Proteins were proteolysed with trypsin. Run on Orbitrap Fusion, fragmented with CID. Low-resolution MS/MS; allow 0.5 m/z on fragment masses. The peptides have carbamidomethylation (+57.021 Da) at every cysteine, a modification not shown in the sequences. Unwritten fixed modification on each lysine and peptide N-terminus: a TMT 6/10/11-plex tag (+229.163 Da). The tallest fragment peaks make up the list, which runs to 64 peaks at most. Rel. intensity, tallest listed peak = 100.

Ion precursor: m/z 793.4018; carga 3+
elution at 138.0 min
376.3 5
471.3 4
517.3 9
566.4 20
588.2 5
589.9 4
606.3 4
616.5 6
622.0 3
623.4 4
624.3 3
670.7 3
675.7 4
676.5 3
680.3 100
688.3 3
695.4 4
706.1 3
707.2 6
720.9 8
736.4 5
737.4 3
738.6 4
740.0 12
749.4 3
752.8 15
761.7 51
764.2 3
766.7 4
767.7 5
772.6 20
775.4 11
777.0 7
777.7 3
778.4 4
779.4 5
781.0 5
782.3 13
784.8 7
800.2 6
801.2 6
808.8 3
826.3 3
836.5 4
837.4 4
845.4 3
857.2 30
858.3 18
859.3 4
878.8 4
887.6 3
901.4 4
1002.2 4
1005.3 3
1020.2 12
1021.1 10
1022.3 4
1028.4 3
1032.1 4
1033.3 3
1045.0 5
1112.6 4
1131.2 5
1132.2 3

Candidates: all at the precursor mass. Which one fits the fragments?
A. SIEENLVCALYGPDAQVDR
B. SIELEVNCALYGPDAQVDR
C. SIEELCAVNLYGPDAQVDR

Answer: C

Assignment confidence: 0.99
Assignments: {"y4": 517.3, "y5": 588.2, "b10++": 680.3, "b4": 688.3, "b11-H2O++ or b11-NH3++": 752.8, "b11++": 761.7, "y7-H2O": 782.3, "y7": 800.2, "y8": 857.2, "y8 iso1": 858.3, "y9": 1020.2, "y9 iso1": 1021.1}